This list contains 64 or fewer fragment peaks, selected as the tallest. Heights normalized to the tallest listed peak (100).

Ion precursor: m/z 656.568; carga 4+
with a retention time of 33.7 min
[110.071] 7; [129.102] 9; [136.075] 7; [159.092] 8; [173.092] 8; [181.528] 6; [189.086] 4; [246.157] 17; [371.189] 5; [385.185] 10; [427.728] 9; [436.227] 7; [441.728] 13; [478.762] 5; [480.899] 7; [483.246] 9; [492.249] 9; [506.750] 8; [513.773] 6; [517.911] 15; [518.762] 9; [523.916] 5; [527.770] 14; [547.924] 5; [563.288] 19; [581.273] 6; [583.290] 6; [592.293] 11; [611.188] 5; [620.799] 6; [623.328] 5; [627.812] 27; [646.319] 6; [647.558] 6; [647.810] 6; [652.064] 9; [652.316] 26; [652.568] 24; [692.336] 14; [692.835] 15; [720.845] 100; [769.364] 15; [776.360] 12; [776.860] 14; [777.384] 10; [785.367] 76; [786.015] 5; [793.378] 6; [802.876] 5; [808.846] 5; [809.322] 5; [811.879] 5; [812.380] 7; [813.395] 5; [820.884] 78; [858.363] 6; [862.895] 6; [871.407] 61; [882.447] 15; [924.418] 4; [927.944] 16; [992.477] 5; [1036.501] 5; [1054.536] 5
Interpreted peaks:
246.157 → y2
785.367 → y7
506.750 → y9^2
563.288 → y10^2
627.812 → y11^2
692.336 → y12^2
720.845 → y13^2
480.899 → y13^3
523.916 → y14^3
820.884 → y15^2
871.407 → y16^2
581.273 → y16^3
927.944 → y17^2
992.477 → y18^2
812.380 → y21^3
189.086 → b2
159.092 → b3^2
769.364 → b6
385.185 → b6^2
882.447 → b7
441.728 → b7^2
492.249 → b8^2
1054.536 → b9
527.770 → b9^2
592.293 → b10^2
620.799 → b11^2
793.378 → b21^3
924.418 → y8-NH3
776.360 → y14-H2O^2
776.860 → y14-NH3^2
811.879 → y15-H2O^2
862.895 → y16-NH3^2
436.227 → b4-H2O
483.246 → b8-H2O^2
1036.501 → b9-H2O
518.762 → b9-H2O^2
583.290 → b10-H2O^2
652.064 → parent-H2O^4
652.316 → parent-NH3^4
173.092 → internal-TA
110.071 → H immonium
652.568 → parent-NH3^4 isotope
692.835 → y12^2 isotope
Top hit: STKHWELTAEGEEIAREGSHEAR (confidence 99%)
Modifications: none | Elemental formula: C110H171N35O40 | Monoisotopic mass: 2622.2423 Da | Explained intensity: 84% | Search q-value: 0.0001 | Taxon: Homo sapiens | Neutral mass: 2622.243 Da | Residues the ladder does not order: S1-T2, H4-W5, A15-R16, E17-E21, A22-R23

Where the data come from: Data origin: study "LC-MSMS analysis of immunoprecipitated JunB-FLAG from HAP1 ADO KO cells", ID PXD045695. The sample comes from Homo sapiens. Recorded for this sample: strain: HAP1; material: cells; genotype: ADO knockout, transfected with JUNB-FLAG plasmid; health: chronic myelogenous leukemia derived cell line; treatment: non-targeting control siRNA; dose: 25 nM siRNA; medium: IMDM; extract: JUNB-FLAG immunoprecipitation (Flag-Trap), Arg-C digest. Instrument used: Orbitrap Eclipse. Fragmentation used: HCD.